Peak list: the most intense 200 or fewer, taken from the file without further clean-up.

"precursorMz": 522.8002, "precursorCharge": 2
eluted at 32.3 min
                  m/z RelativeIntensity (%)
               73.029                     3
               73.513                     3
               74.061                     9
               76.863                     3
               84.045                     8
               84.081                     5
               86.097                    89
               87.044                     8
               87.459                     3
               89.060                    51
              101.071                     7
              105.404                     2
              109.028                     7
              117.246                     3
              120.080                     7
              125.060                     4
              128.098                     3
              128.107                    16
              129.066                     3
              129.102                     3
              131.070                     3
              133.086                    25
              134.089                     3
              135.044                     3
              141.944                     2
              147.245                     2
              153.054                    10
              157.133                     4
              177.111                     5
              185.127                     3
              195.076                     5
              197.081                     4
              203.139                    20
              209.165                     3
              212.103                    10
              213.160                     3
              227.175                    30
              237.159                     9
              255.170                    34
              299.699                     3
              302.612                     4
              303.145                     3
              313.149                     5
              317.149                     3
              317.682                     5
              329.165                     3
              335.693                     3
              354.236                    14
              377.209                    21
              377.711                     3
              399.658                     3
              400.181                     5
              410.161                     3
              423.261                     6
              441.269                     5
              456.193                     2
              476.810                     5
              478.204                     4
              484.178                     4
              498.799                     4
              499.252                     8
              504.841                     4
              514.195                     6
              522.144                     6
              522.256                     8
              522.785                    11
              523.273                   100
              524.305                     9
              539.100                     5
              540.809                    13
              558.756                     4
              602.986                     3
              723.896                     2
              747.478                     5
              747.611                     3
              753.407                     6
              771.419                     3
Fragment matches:
203.14	y2 +LA
255.17	b2 +[Acetyl]-LV
354.24	b3 +V
441.27	b4 +S
771.42	b7 +TQT
185.13	y2-H2O
237.16	b2-H2O
423.26	b4-H2O
753.41	b7-H2O
128.11	a1
227.18	a2
74.06	imm(T)
84.05	imm(Q-NH3)
86.10	imm(L/I)
101.07	imm(Q)
Proposed sequence: [Acetyl]-LVVSTQTALA
Reliability: fairly confident
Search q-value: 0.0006
Measured neutral mass: 1043.586 Da
Residues the ladder does not order: L1-V2, T5-T7, L9-A10

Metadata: Sample: Plasmodium falciparum 3D7. Recorded for this sample: material: asexual blood-stage parasites (saponin-isolated); extract: anti-HA immunoprecipitate. For digestion, trypsin was used. Fragmentation was carried out by HCD, with Q Exactive HF as the instrument.